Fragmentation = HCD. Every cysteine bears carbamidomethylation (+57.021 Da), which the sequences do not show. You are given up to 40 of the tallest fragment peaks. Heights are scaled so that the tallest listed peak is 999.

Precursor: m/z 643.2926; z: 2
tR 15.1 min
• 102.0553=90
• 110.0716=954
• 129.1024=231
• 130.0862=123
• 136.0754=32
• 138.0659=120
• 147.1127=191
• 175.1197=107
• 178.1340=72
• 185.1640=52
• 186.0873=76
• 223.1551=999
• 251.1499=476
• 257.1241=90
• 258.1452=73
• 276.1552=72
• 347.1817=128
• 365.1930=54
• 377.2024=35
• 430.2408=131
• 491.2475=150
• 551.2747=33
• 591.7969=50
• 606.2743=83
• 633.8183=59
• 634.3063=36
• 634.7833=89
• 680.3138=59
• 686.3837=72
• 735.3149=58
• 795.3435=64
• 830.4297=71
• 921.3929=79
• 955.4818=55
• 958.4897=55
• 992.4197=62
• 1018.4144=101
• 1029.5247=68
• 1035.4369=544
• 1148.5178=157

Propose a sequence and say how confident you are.
HINWEDNTEK
Conf.: 99%

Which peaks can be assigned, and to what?
y1 147.11; y2 276.16; y3 377.20; y4 491.25; y5 606.27; y6 735.31; y7 921.39; y8 1035.44; y9 1148.52; b2 251.15; b3 365.19; b4 551.27; b5 680.31; b6 795.34; y1-H2O 129.10; y1-NH3 130.09; y2-H2O 258.15; y8-NH3 1018.41; b3-H2O 347.18; b8-H2O 992.42; a2 223.16; prec-NH3^2+ 634.78; immonium E 102.06; immonium H 110.07

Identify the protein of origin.
Histone chaperone ASF1A (ASF1A, Q9Y294), residues 150 to 159.